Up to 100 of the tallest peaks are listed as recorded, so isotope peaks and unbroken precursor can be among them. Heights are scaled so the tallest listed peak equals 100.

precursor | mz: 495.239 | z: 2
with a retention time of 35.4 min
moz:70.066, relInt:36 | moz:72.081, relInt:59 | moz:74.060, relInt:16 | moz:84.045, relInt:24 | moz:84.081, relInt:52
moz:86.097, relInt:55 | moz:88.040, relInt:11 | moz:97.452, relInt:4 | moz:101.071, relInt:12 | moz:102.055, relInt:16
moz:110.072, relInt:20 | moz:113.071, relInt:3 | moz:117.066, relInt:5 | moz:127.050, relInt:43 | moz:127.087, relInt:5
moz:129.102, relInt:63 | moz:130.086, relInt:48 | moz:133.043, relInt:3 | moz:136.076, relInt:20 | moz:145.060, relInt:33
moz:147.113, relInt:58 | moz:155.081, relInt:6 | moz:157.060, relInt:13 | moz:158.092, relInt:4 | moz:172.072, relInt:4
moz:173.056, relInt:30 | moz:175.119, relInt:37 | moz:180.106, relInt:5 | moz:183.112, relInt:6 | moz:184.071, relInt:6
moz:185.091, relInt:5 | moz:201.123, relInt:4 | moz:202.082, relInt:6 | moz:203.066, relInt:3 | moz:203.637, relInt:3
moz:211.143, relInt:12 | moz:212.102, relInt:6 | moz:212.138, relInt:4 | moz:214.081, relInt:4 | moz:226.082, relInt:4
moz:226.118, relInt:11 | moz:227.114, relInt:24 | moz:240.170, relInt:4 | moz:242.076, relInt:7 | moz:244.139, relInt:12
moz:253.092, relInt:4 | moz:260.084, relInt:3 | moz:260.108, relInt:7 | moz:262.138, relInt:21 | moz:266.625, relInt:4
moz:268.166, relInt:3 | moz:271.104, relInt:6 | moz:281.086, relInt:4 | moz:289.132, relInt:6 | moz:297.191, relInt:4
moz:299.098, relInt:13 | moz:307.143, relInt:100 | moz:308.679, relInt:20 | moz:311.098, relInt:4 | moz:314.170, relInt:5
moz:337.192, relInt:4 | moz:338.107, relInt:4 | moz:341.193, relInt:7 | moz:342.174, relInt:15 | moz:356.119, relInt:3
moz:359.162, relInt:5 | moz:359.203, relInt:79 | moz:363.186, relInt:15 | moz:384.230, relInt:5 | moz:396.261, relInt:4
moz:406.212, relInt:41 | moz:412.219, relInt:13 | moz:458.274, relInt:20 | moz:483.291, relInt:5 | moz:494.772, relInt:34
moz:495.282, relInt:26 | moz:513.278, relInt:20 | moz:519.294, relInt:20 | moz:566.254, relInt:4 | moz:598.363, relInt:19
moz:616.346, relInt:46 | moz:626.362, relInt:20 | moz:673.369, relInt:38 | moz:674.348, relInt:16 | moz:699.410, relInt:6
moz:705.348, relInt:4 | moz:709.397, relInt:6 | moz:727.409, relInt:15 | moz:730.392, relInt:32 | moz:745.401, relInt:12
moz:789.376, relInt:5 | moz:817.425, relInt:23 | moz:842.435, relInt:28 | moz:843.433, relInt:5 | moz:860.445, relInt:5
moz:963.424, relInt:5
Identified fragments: 147.113 y1 +K, 307.143 y2 +C[+57.0215], 406.212 y3 +V, 519.294 y4 +L, 616.346 y5 +P, 308.679 y5++, 673.369 y6 +G, 337.192 y6++, 730.392 y7 +G, 817.425 y8 +S, 173.056 b2 +GD, 260.084 b3 +S, 129.102 y1-H2O, 130.086 y1-NH3, 289.132 y2-H2O, 242.076 b3-H2O, 299.098 b4-H2O, 356.119 b5-H2O, 566.254 b7-H2O, 145.060 a2, 127.087 GP-CO internal, 155.081 GP internal, 184.071 SGG-H2O internal, 202.082 SGG internal, 203.066 DS internal, 211.143 PL internal, 212.102 GGP internal, 260.108 VC[+57.0215] internal, 268.166 GPL internal, 70.066 imm(P), 72.081 imm(V), 84.081 imm(K-NH3), 86.097 imm(L/I), 88.040 imm(D), 133.043 imm(C(cam))
Matches:
#1 GDSGGPLVC[+57.0215]K (confidence 0.99)
PTMs: carbamidomethylation on C9; Formula: C40H68N12O15S; Theoretical neutral mass: 988.4648 Da; Intensity explained: 53%; Bonds covered: 8 of 9; Species: Bos taurus; Measured neutral mass: 988.463 Da; Residues the ladder does not order: G1-D2

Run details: Peptides were generated by digestion with trypsin. Note that the instrument was Q Exactive Plus.